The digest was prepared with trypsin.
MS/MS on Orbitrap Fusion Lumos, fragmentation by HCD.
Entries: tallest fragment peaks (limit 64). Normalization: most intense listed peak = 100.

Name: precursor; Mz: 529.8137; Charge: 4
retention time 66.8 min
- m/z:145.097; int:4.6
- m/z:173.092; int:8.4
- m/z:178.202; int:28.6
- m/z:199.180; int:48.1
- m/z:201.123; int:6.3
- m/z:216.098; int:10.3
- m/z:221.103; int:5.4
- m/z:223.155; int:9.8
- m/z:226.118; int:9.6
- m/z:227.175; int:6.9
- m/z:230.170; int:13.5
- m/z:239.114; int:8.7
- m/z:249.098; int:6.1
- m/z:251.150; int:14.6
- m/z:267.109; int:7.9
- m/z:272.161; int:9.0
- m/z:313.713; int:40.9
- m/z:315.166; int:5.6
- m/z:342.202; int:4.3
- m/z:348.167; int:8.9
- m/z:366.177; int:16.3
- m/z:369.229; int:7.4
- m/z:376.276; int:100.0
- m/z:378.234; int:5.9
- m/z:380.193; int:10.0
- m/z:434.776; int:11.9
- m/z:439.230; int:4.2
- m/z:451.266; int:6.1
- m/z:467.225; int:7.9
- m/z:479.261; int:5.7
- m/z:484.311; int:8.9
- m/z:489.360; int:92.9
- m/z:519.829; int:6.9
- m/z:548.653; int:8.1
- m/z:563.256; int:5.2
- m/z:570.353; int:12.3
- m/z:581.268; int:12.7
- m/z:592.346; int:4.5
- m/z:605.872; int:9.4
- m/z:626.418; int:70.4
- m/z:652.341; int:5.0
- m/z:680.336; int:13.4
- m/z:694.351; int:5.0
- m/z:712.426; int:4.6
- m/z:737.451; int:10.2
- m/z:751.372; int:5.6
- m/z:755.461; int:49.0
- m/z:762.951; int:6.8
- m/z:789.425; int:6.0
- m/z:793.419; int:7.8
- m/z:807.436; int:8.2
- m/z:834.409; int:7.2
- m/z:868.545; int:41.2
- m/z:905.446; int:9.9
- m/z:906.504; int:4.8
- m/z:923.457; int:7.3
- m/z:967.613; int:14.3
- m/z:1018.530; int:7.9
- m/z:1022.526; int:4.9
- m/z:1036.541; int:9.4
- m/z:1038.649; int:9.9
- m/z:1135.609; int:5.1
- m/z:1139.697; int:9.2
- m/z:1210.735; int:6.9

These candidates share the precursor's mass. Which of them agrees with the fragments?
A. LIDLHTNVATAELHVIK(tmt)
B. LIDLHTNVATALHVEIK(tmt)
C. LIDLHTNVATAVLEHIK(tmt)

Option C: LIDLHTNVATAVLEHIK(tmt). How many b and y ions does each candidate match? 17 for A, 17 for B and 23 for C.

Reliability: firm
Ion assignments: 145.097 internal-AT-28; 173.092 internal-AT; 199.180 a2; 216.098 internal-TN; 221.103 internal-HT-18; 223.155 internal-LH-28; 227.175 b2; 230.170 whole tag; 239.114 internal-HT; 249.098 internal-EH-18; 251.150 internal-LH; 267.109 internal-EH; 272.161 internal-VAT; 313.713 y3^2; 315.166 internal-TNV; 342.202 b3; 366.177 internal-DLH; 369.229 y4-18^2; 376.276 y1; 378.234 y4^2; 380.193 internal-LEH; 434.776 y5^2; 467.225 internal-DLHT; 479.261 internal-IDLH; 484.311 y6^2; 489.360 y2; 519.829 y7^2; 570.353 y8^2; 592.346 b5; 605.872 y9^2; 626.418 y3; 712.426 y11^2; 737.451 y4-18; 755.461 y4; 762.951 y12^2; 789.425 b7-18; 807.436 b7; 868.545 y5; 906.504 b8; 967.613 y6; 1038.649 y7; 1139.697 y8; 1210.735 y9